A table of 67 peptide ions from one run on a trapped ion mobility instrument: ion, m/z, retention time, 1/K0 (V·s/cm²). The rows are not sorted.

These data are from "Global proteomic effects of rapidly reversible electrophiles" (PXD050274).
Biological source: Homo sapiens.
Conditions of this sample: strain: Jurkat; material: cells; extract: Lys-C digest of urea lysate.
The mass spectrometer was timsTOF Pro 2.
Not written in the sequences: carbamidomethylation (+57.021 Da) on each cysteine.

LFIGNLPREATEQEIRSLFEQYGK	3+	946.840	44.8	1.114
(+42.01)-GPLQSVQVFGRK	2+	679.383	36.9	0.990
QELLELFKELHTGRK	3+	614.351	35.6	0.864
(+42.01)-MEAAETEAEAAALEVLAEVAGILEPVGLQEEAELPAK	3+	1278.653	56.9	1.269
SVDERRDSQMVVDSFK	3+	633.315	26.0	0.903
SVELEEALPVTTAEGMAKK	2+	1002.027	33.9	1.193
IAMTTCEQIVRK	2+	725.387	23.2	1.015
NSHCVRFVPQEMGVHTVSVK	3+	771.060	26.0	0.992
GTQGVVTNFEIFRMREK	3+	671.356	33.3	0.904
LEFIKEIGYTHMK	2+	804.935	30.8	1.085
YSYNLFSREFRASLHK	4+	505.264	31.0	0.765
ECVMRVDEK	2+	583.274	18.1	0.884
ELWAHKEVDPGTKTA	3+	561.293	21.8	0.822
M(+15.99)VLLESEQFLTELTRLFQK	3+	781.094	55.6	1.015
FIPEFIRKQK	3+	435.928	26.2	0.708
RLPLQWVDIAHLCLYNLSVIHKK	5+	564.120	43.2	0.781
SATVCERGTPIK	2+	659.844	17.0	0.941
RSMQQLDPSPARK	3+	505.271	16.5	0.790
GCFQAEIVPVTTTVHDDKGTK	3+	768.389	28.5	0.941
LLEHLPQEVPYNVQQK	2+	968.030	30.8	1.151
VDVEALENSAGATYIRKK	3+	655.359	29.4	0.900
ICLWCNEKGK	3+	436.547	25.5	0.731
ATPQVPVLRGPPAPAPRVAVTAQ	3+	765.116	32.2	0.933
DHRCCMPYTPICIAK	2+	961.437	28.9	1.125
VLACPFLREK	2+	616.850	27.7	0.969
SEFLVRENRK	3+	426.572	17.6	0.714
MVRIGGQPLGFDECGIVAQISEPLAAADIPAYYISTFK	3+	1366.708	54.2	1.193
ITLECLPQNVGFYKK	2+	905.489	34.5	1.150
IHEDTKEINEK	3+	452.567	13.5	0.756
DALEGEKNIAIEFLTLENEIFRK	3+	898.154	54.7	1.110
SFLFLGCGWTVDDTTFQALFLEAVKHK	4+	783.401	54.5	0.948
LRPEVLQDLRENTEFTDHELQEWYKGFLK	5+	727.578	44.9	0.939
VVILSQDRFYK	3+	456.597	28.6	0.750
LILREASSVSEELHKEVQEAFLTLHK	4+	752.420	43.0	0.988
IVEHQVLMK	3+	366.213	20.3	0.738
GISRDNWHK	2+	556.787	14.9	0.864
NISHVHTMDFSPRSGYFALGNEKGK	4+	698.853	28.3	0.975
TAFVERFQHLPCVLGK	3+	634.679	34.2	0.895
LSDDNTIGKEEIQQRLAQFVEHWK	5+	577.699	41.8	0.820
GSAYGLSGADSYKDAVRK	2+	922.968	22.9	1.137
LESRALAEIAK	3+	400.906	24.8	0.810
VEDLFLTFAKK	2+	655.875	36.8	0.961
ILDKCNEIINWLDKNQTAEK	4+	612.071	35.7	0.875
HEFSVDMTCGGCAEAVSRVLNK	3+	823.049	32.6	1.039
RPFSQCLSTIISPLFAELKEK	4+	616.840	45.4	0.905
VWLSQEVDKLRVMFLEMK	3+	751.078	49.6	1.009
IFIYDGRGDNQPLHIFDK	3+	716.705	36.5	0.929
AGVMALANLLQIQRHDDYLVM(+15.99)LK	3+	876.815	44.2	1.090
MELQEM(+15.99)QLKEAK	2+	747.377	21.5	1.036
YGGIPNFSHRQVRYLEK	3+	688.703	25.9	0.907
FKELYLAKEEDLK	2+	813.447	26.9	1.105
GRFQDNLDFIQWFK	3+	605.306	45.4	0.846
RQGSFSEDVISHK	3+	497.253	20.2	0.801
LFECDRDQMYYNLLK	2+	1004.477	37.0	1.175
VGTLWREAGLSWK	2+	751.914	35.0	1.049
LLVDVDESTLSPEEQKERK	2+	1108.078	28.3	1.236
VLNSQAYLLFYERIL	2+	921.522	50.4	1.146
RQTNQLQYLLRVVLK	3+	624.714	41.3	0.888
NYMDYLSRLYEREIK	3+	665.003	40.4	0.901
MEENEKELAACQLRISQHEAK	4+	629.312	23.6	0.886
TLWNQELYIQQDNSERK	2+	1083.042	32.0	1.215
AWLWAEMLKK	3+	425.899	40.5	0.743
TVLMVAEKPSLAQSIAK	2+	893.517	31.3	1.163
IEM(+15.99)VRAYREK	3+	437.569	15.3	0.720
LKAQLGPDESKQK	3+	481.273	15.8	0.756
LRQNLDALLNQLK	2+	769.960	36.8	1.070
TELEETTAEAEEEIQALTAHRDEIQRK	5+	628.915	39.2	0.849